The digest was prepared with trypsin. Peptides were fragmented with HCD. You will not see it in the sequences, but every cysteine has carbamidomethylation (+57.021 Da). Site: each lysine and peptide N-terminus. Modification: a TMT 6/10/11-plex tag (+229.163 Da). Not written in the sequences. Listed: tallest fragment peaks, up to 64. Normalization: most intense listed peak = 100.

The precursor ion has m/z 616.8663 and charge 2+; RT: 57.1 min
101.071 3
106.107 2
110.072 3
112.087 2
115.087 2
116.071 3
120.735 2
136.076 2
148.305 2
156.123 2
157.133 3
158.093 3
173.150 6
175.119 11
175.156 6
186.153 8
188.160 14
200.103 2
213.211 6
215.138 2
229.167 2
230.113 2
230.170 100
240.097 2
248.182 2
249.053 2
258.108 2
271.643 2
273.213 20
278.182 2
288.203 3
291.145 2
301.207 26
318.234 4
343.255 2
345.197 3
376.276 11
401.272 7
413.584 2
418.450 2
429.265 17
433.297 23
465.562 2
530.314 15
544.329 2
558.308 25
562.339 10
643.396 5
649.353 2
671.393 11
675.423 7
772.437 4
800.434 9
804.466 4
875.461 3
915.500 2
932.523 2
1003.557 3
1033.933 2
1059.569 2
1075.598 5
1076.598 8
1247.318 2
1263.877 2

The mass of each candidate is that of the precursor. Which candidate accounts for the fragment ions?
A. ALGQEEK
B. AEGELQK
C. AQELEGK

Result: C, AQELEGK.

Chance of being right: 0.99
Ion assignments:
imm Q	101.07
QE-CO internal	230.11
whole tag	230.17
QE-H2O internal	240.10
QE internal	258.11
a1+	273.21
b1+	301.21
y1+	376.28
a2+	401.27
b2+	429.27
y2+	433.30
a3+	530.31
y3-H2O+	544.33
b3+	558.31
y3+	562.34
a4+	643.40
b4+	671.39
y4+	675.42
a5+	772.44
b5+	800.43
y5+	804.47
y6-NH3+	915.50
y6+	932.52